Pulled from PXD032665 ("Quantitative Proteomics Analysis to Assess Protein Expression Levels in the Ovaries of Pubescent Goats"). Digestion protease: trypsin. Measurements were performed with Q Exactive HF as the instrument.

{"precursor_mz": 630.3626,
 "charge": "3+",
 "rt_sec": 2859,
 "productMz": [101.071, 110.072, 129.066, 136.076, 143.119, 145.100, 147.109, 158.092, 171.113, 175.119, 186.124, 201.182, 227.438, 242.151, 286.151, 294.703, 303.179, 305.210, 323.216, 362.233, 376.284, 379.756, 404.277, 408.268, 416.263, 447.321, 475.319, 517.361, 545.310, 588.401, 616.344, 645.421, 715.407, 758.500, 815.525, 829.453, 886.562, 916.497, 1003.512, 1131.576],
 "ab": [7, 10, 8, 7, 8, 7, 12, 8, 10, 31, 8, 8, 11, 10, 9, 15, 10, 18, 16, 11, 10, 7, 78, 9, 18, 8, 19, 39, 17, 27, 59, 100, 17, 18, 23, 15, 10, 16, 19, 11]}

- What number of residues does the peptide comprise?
  Residues: 16.

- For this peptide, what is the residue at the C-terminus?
  Residue: arginine (R).

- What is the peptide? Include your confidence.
  1. [+304.2054]-VLAGLGASSNVAELQR: very high

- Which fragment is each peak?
  101.071 [Q immonium]; 129.066 [AG internal]; 143.119 [GL-28 internal]; 158.092 [y1-17]; 171.113 [GL internal]; 175.119 [y1]; 242.151 [LQ internal]; 286.151 [y2-17]; 303.179 [y2]; 305.210 [intact tag]; 376.284 [a1]; 404.277 [b1]; 416.263 [y3]; 517.361 [b2]; 545.310 [y4]; 588.401 [b3]; 616.344 [y5]; 645.421 [b4]; 715.407 [y6]; 758.500 [b5]; 815.525 [b6]; 829.453 [y7]; 886.562 [b7]; 916.497 [y8]; 1003.512 [y9]; 1131.576 [y11]